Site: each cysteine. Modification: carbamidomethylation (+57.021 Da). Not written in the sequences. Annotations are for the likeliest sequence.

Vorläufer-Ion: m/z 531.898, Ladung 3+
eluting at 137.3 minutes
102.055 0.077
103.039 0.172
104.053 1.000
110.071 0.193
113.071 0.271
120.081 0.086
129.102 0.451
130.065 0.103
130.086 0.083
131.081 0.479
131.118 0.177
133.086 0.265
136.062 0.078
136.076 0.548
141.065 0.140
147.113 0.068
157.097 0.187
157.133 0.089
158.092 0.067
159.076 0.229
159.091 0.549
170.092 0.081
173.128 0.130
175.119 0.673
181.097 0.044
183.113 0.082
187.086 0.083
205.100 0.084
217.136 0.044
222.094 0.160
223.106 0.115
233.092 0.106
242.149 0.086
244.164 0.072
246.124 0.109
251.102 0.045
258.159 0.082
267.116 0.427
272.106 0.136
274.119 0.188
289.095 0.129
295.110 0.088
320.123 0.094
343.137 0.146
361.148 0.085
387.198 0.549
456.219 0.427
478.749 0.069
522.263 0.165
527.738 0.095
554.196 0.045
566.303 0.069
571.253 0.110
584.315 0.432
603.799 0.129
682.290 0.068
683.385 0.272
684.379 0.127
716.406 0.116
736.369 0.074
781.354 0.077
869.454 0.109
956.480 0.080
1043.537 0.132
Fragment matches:
- 175.119: y1 +R
- 387.198: y3 +PD
- 554.196: y4 +S(ph)
- 682.290: y5 +K
- 781.354: y6 +V
- 527.738: y8++ +SW
- 571.253: y9++ +S
- 159.076: b2 +GT
- 158.092: y1-NH3
- 456.219: y4-H3PO4
- 584.315: y5-H3PO4
- 683.385: y6-H3PO4
- 869.454: y7-H3PO4
- 478.749: y8-H3PO4++
- 522.263: y9-H3PO4++
- 603.799: y10-H3PO4++
- 141.065: b2-H2O
- 272.106: b3-H2O
- 131.081: a2
- 223.106: internal YS-CO
- 233.092: internal YS-H2O
- 246.124: internal SW-CO
- 251.102: internal YS
- 267.116: internal MY-CO
- 274.119: internal SW
- 295.110: internal MY
- 343.137: internal SSW-H2O
- 361.148: internal SSW
- 104.053: imm. M
- 136.076: imm. Y
- 159.091: imm. W
Ranking:
  GTMYSSWVKS(ph)PDR | near certain
Modified residues: phosphorylation on S10
Matched intensity: 65%
Protein: Inactive histone-lysine N-methyltransferase 2E (KMT2E, Q8IZD2)
Residues the ladder does not order: G1-T2, M3-Y4, S6-W7, P11-D12

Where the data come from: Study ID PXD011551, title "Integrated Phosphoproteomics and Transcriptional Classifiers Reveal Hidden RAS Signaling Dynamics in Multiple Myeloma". The sample analysed here came from Homo sapiens. Experimental condition: health: multiple myeloma; strain: AMO-1; extract: phosphopeptide enrichment (Fe3+-IMAC). Digestion of the proteins employed trypsin. The spectra come from Q Exactive Plus, and fragmentation was by HCD.